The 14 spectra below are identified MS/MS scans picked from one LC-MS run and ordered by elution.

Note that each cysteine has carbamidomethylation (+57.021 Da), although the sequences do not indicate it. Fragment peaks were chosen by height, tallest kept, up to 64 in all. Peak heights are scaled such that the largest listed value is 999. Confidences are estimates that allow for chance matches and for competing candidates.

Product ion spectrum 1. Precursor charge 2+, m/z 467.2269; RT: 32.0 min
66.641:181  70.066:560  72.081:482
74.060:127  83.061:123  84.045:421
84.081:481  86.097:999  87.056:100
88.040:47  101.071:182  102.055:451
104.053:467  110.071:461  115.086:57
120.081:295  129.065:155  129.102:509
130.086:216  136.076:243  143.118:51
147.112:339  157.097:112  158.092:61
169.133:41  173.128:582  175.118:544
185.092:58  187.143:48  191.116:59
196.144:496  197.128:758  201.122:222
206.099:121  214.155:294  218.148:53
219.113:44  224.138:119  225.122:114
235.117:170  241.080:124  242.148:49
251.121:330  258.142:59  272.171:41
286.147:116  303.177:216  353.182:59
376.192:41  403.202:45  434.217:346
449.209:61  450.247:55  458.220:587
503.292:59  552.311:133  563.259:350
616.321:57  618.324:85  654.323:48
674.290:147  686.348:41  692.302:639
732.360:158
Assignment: QIEEMQR
Certainty: 0.99
Mods: none
Molecular formula: C37H64N12O14S
Calculated mass: 932.4386 Da
Share of listed intensity explained: 42%
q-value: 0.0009
Organism: Mus musculus
Precursor neutral mass: 932.439 Da
Fragment ions: y_1 +R (175.118); y_2 +Q (303.177); y_3 +M (434.217); y_4 +E (563.259); y_5 +E (692.302); b_2 +QI (242.148); y_1-NH3 (158.092); y_2-NH3 (286.147); y_5-H2O (674.290); b_2-H2O (224.138); b_2-NH3 (225.122); b_3-H2O (353.182); a_1 (101.071); a_2 (214.155); prec-H2O++ (458.220); immonium E-H2O (84.045); immonium L/I (86.097); immonium E (102.055); immonium M (104.053)

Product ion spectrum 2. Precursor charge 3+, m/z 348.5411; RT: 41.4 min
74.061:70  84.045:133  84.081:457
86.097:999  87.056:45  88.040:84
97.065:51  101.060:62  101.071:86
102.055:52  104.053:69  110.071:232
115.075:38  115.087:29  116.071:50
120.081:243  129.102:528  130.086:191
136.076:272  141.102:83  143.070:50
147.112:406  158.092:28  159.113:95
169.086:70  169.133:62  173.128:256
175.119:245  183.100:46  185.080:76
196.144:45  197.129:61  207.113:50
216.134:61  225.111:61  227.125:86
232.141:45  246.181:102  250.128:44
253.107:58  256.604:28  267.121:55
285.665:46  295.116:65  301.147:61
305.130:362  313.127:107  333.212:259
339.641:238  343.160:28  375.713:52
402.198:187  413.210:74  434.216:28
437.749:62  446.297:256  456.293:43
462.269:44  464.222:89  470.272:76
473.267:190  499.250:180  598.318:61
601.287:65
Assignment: SKGEPVISVK
Certainty: 0.99
Mods: none
Molecular formula: C46H82N12O15
Calculated mass: 1042.6023 Da
Share of listed intensity explained: 48%
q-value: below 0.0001
Organism: Mus musculus
Precursor neutral mass: 1042.601 Da
Fragment ions: y_1 +K (147.112); y_1++ (74.061); y_2 +V (246.181); y_3 +S (333.212); y_4 +I (446.297); b_2 +SK (216.134); b_4 +GE (402.198); b_5 +P (499.250); b_5++ (250.128); b_6 +V (598.318); y_1-H2O (129.102); y_1-NH3 (130.086); immonium E-H2O (84.045); immonium K-NH3 (84.081); immonium L/I (86.097); immonium E (102.055)

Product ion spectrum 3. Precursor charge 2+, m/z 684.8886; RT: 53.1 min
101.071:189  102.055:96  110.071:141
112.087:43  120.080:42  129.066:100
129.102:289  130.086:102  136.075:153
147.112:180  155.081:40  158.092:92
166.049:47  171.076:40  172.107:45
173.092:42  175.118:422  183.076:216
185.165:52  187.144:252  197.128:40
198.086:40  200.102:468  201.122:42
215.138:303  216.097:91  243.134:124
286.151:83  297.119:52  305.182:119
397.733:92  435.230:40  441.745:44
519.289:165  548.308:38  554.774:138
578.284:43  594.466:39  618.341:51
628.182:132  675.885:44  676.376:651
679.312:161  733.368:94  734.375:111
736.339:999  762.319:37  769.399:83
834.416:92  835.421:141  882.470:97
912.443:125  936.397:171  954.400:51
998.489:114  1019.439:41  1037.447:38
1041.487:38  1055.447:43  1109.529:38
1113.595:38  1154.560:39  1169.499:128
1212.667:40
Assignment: RVQSSPNLLAAGR
Certainty: 0.90
Mods: none
Molecular formula: C57H101N21O18
Calculated mass: 1367.7633 Da
Share of listed intensity explained: 30%
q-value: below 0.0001
Organism: Mus musculus
Precursor neutral mass: 1367.763 Da
Fragment ions: y_1 +R (175.118); y_11 (1113.595); y_12 +V (1212.667); b_7 (769.399); b_8 +L (882.470); b_8++ (441.745); y_1-NH3 (158.092); y_3-NH3 (286.151); y_8-NH3++ (397.733); y_11-H2O++ (548.308); prec-H2O++ (675.885); prec-NH3++ (676.376); internal-AAG (200.102); immonium Q (101.071); immonium R-NH3 (112.087)

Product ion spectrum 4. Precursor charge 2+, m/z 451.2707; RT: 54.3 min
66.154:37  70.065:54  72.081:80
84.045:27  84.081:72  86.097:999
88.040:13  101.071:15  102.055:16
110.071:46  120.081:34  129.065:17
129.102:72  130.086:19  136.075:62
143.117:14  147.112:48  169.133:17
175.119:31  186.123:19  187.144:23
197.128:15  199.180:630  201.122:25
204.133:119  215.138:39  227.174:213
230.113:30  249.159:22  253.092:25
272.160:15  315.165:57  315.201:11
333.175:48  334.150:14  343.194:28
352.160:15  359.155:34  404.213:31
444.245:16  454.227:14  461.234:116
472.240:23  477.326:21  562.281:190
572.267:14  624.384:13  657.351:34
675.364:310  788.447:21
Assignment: LILTGAEGK
Certainty: 0.99
Mods: none
Molecular formula: C40H72N10O13
Calculated mass: 900.5280 Da
Share of listed intensity explained: 84%
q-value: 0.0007
Precursor neutral mass: 900.527 Da
Fragment ions: y_1 +K (147.112); y_2 +G (204.133); y_3 +E (333.175); y_4 +A (404.213); y_5 +G (461.234); y_6 +T (562.281); y_7 +L (675.364); y_8 +I (788.447); b_2 +LI (227.174); y_1-H2O (129.102); y_1-NH3 (130.086); y_2-H2O (186.123); y_3-H2O (315.165); y_7-H2O (657.351); a_2 (199.180); internal-GA-CO (101.071); internal-GA (129.065); internal-LT-CO (187.144); internal-LT-H2O (197.128); internal-LT (215.138); internal-TGA (230.113); internal-LTG (272.160); internal-LTGA (343.194); internal-TGAE (359.155); immonium E-H2O (84.045); immonium K-NH3 (84.081); immonium L/I (86.097); immonium E (102.055)

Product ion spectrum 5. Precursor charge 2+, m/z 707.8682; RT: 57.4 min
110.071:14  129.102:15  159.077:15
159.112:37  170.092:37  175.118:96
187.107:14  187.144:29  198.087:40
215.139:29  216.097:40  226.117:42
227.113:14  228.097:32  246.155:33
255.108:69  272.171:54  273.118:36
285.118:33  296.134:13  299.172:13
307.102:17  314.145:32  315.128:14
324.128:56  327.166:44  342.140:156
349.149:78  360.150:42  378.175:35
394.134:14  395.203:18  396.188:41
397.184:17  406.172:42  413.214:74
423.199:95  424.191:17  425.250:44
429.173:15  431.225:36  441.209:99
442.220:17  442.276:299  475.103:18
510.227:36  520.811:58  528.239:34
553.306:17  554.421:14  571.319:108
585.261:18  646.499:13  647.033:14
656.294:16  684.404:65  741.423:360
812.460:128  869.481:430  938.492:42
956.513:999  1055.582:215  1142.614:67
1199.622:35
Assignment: GGTGSVSGAGLEPVAR
Certainty: 0.99
Mods: none
Molecular formula: C58H99N19O22
Calculated mass: 1413.7212 Da
Share of listed intensity explained: 74%
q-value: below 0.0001
Organism: Mus musculus
Precursor neutral mass: 1413.722 Da
Fragment ions: y_1 +R (175.118); y_2 +A (246.155); y_4 +PV (442.276); y_5 +E (571.319); y_6 +L (684.404); y_7 +G (741.423); y_8 +A (812.460); y_9 +G (869.481); y_10 +S (956.513); y_11 +V (1055.582); y_12 +S (1142.614); b_3 +GGT (216.097); b_4 +G (273.118); b_5 +S (360.150); y_4-NH3 (425.250); y_5-H2O (553.306); b_3-H2O (198.087); b_4-H2O (255.108); b_5-H2O (342.140); b_6-H2O (441.209); b_7-H2O (528.239); b_8-H2O (585.261); b_9-H2O (656.294); internal-GT (159.077); internal-SV-CO (159.112); internal-SV (187.107); internal-GAGL (299.172)

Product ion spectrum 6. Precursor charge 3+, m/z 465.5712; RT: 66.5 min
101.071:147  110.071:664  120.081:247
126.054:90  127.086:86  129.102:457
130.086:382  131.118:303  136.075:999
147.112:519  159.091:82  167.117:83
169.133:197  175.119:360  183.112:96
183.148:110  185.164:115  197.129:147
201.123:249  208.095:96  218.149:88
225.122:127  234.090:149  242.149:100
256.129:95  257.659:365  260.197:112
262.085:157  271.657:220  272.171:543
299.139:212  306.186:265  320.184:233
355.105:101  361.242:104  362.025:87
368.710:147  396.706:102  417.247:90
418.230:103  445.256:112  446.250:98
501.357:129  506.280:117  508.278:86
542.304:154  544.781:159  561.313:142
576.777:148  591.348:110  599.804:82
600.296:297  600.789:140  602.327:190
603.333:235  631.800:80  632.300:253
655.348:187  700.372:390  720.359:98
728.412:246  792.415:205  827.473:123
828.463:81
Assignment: GAAALDCFEVTLK
Certainty: 0.90
Mods: only the fixed ones
Molecular formula: C61H99N15O20S
Calculated mass: 1393.6912 Da
Share of listed intensity explained: 17%
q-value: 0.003
Organism: Mus musculus
Precursor neutral mass: 1393.692 Da
Fragment ions: y_1 +K (147.112); y_2 +L (260.197); y_3 +T (361.242); y_6++ +FEV (368.710); y_1-H2O (129.102); y_1-NH3 (130.086); a_2 (101.071); immonium F (120.081)

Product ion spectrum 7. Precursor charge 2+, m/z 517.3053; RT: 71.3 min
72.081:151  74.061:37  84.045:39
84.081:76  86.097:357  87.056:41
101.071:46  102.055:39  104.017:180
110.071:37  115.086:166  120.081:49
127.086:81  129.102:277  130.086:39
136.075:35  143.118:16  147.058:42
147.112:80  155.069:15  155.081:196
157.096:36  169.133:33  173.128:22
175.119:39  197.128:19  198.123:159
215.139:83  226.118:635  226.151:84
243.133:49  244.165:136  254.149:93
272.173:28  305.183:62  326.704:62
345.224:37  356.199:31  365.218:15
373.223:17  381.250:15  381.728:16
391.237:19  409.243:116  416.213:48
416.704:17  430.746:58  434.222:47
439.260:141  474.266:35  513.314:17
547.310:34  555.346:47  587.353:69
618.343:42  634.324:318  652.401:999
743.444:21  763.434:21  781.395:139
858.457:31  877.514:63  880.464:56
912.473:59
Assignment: GVPQPPTLPK
Certainty: 0.99
Mods: none
Molecular formula: C48H80N12O13
Calculated mass: 1032.5968 Da
Share of listed intensity explained: 64%
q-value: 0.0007
Organism: Mus musculus
Precursor neutral mass: 1032.596 Da
Fragment ions: y_1 +K (147.112); y_2 +P (244.165); y_5 +PTL (555.346); y_6 +P (652.401); y_6++ (326.704); y_8 +PQ (877.514); y_8++ (439.260); b_2 +GV (157.096); b_3 +P (254.149); y_1-NH3 (130.086); y_7-NH3 (763.434); y_7-H2O++ (381.728); y_8-NH3++ (430.746); a_2 (129.102); a_3 (226.151); internal-VP-CO (169.133); internal-VP (197.128); internal-PQ-CO (198.123); internal-TL (215.139); internal-PQ (226.118); internal-PPTL (409.243); immonium V (72.081); immonium T (74.061); immonium Q-NH3 (84.045); immonium K-NH3 (84.081); immonium L/I (86.097); immonium Q (101.071)

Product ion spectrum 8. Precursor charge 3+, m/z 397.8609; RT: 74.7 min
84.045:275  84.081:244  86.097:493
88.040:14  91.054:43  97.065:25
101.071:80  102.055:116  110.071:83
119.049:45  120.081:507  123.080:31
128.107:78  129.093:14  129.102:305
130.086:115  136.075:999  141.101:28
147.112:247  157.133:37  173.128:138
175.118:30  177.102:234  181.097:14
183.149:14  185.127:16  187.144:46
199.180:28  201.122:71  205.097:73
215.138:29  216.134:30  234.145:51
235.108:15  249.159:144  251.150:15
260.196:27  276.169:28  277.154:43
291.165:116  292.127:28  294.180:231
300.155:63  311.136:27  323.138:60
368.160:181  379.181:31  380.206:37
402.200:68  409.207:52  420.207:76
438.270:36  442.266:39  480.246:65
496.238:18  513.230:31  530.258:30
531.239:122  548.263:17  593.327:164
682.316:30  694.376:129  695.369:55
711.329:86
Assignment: GFYIYQEGSK
Certainty: 0.99
Mods: none
Molecular formula: C56H78N12O17
Calculated mass: 1190.5608 Da
Share of listed intensity explained: 71%
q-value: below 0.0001
Organism: Mus musculus
Precursor neutral mass: 1190.561 Da
Fragment ions: y_1 +K (147.112); y_2 +S (234.145); y_3 +G (291.165); y_4 +E (420.207); y_5 +Q (548.263); y_6 +Y (711.329); b_2 +GF (205.097); b_3 +Y (368.160); y_1-H2O (129.102); y_1-NH3 (130.086); y_2-H2O (216.134); y_4-H2O (402.200); y_5-H2O (530.258); y_5-NH3 (531.239); a_2 (177.102); internal-YI-CO (249.159); internal-YI (277.154); internal-YQ (292.127); internal-FY (311.136); immonium E-H2O (84.045); immonium K-NH3 (84.081); immonium L/I (86.097); immonium Q (101.071); immonium E (102.055); immonium F (120.081); immonium Y (136.075)
Probable second peptide in the scan: VTLADFK, 2+, precursor 397.23. Ions: b_2 (201.122); y_2 (294.180); y_3 (409.207); y_4 (480.246); y_5 (593.327); y_6 (694.376)

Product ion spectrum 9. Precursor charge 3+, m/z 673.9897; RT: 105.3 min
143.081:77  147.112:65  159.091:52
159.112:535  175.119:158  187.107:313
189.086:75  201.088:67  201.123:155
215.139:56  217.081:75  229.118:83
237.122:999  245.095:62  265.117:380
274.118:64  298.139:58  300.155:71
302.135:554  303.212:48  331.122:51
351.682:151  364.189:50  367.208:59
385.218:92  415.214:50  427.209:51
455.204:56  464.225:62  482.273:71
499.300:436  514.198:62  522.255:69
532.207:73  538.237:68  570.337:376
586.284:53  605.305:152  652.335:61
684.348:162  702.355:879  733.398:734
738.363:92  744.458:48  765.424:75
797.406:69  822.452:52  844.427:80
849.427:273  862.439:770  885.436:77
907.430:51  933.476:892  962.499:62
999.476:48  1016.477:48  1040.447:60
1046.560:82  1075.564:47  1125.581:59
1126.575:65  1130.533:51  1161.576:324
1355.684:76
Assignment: TYVGPM[Oxidation]TEYLFPGYHTK
Certainty: 0.99
Mods: oxidation on M6
Molecular formula: C95H134N20O27S
Calculated mass: 2018.9448 Da
Share of listed intensity explained: 33%
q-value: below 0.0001
Organism: Mus musculus
Precursor neutral mass: 2018.947 Da
Fragment ions: y_1 +K (147.112); y_3 +HT (385.218); y_5 +GY (605.305); y_6 +P (702.355); y_6++ (351.682); y_7 +F (849.427); y_8 +L (962.499); y_9 +Y (1125.581); y_11 +TE (1355.684); b_2 +TY (265.117); b_3 +V (364.189); y_3-H2O (367.208); y_6-H2O (684.348); b_9-H2O (1040.447); a_2 (237.122); internal-PGYH (455.204); y_9 iso1 (1126.575)
Probable second peptide in the scan: SVDLAEYAPNLR, 2+, precursor 674.35. Ions: y_1 (175.119); b_2 (187.107); b_3 (302.135); y_4 (499.300); y_5 (570.337); y_6 (733.398); y_7 (862.439); y_8 (933.476); y_9 (1046.560)

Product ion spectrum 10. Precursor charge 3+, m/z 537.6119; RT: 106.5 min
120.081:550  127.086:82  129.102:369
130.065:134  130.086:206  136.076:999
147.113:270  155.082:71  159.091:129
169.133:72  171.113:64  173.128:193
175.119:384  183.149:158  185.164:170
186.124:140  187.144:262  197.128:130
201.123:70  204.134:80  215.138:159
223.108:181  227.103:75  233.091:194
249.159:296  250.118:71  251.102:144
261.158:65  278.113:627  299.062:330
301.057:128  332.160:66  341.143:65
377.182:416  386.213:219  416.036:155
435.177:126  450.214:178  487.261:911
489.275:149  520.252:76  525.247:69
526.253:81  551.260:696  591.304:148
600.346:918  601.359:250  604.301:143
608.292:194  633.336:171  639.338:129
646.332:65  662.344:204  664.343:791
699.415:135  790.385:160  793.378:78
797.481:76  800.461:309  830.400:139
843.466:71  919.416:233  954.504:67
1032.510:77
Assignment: YNVLGAETVLTQM[Oxidation]R
Certainty: 0.90
Mods: oxidation on M13
Molecular formula: C69H115N19O23S
Calculated mass: 1609.8134 Da
Share of listed intensity explained: 48%
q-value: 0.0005
Organism: Mus musculus
Precursor neutral mass: 1609.814 Da
Fragment ions: y_1 +R (175.119); y_3 +QM[Oxidation] (450.214); y_4 +T (551.260); y_5 +L (664.343); b_2 +YN (278.113); b_3 +V (377.182); y_3-CH4SO (386.213); y_4-CH4SO (487.261); y_5-CH4SO (600.346); y_5-H2O (646.332); y_6-CH4SO (699.415); y_7-CH4SO (800.461); b_8-H2O (830.400); a_2 (250.118); immonium Y (136.076)

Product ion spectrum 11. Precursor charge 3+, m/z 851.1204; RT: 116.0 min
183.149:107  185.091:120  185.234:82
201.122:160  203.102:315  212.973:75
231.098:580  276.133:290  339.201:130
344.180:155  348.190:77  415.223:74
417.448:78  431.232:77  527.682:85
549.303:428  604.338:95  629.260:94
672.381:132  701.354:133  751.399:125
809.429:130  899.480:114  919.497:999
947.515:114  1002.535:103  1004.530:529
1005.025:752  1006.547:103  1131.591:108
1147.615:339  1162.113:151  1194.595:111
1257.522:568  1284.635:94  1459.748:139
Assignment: TVFQPVHPIQPIQM[Oxidation]PAFTTVQR
Certainty: 0.90
Mods: oxidation on M14
Molecular formula: C117H183N31O31S
Calculated mass: 2550.3417 Da
Share of listed intensity explained: 31%
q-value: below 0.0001
Organism: Mus musculus
Precursor neutral mass: 2550.339 Da
Fragment ions: y_5 (604.338); y_6 +F (751.399); y_8 +PA (919.497); y_10 +QM[Oxidation] (1194.595); b_2 +TV (201.122); b_3 +F (348.190); b_7 (809.429); b_10 +PIQ (1147.615); b_9-NH3 (1002.535); internal-PIQ (339.201); internal-PVHPIQ (672.381)

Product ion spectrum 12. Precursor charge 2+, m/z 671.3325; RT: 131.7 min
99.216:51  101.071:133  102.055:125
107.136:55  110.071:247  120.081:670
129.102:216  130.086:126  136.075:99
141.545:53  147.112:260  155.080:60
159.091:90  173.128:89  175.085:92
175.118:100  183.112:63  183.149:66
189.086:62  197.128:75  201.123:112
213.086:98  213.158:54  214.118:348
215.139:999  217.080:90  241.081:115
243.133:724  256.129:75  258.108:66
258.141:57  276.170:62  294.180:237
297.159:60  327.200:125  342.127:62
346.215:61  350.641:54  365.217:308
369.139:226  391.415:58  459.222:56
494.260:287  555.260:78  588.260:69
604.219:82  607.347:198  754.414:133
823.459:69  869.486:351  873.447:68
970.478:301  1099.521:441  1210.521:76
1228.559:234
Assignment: IEETDFLEAFK
Certainty: 0.99
Mods: none
Molecular formula: C62H92N12O21
Calculated mass: 1340.6500 Da
Share of listed intensity explained: 60%
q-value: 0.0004
Organism: Mus musculus
Precursor neutral mass: 1340.650 Da
Fragment ions: y_1 +K (147.112); y_2 +F (294.180); y_3 +A (365.217); y_4 +E (494.260); y_5 +L (607.347); y_6 +F (754.414); y_8 +TD (970.478); y_9 +E (1099.521); y_10 +E (1228.559); b_2 +IE (243.133); b_5 +ETD (588.260); y_1-H2O (129.102); y_1-NH3 (130.086); y_2-H2O (276.170); a_2 (215.139); internal-TD-CO (189.086); internal-TD (217.080); immonium E (102.055); immonium F (120.081)

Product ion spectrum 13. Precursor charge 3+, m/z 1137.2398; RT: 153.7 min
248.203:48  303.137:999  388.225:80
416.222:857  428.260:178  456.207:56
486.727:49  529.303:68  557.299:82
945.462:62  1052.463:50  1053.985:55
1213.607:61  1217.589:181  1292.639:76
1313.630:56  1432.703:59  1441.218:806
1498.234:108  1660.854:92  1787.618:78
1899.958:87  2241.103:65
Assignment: [Acetyl]-M[Oxidation]LLLPSAAEGQGTAITHALTSASSVCQVEPVGR
Certainty: 0.90
Mods: acetylation on the N-terminus and oxidation on M1
Molecular formula: C144H241N41O50S2
Calculated mass: 3408.7017 Da
Share of listed intensity explained: 86%
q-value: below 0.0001
Organism: Mus musculus
Precursor neutral mass: 3408.698 Da
Fragment ions: y_4 (428.260); y_5 +E (557.299); y_11 (1217.589); y_16 (1660.854); y_22 (2241.103); y_24++ +GQ (1213.607); y_29++ (1441.218); b_2 +[Acetyl]-M[Oxidation]L (303.137); b_3 +L (416.222); b_4 +L (529.303); b_26++ (1313.630); y_29-NH3++ (1432.703); a_3 (388.225); internal-PSAAE (456.207)

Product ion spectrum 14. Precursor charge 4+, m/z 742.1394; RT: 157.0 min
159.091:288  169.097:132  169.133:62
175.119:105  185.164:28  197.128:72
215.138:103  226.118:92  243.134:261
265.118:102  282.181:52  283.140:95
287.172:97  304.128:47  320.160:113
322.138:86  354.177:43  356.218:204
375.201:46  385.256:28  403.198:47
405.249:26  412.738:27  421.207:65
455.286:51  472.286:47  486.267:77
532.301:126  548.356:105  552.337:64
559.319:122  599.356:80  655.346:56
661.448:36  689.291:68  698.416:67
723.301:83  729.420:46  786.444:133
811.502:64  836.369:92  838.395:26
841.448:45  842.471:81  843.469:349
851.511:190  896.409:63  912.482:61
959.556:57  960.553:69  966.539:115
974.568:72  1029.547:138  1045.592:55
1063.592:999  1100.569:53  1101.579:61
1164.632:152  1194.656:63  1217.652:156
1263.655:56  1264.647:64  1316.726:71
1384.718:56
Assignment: LELVPVPQGAYGDFYVGDAYLVLHTTK
Certainty: 0.90
Mods: none
Molecular formula: C140H209N31O40
Calculated mass: 2964.5273 Da
Share of listed intensity explained: 24%
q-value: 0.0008
Organism: Mus musculus
Precursor neutral mass: 2964.528 Da
Fragment ions: y_4 (486.267); y_5 +L (599.356); y_6 +V (698.416); y_7 +L (811.502); y_8 +Y (974.568); y_9 +A (1045.592); y_11 +GD (1217.652); y_12 +V (1316.726); b_2 +LE (243.134); b_3 +L (356.218); b_4 +V (455.286); b_5 +P (552.337); a_2 (215.138); internal-PQG (283.140); internal-YVG (320.160); internal-PQGA (354.177)

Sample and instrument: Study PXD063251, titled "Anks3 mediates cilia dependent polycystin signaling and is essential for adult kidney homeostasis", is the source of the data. The sample originates from Mus musculus. Sample details: strain: Pkd1 flox/flox; Pax8rtTA; TetOCre; material: primary kidney cell culture; extract: anti-Anks3 immunoprecipitate, 75 kDa gel band. The protease here was trypsin. Spectra from Q Exactive Plus.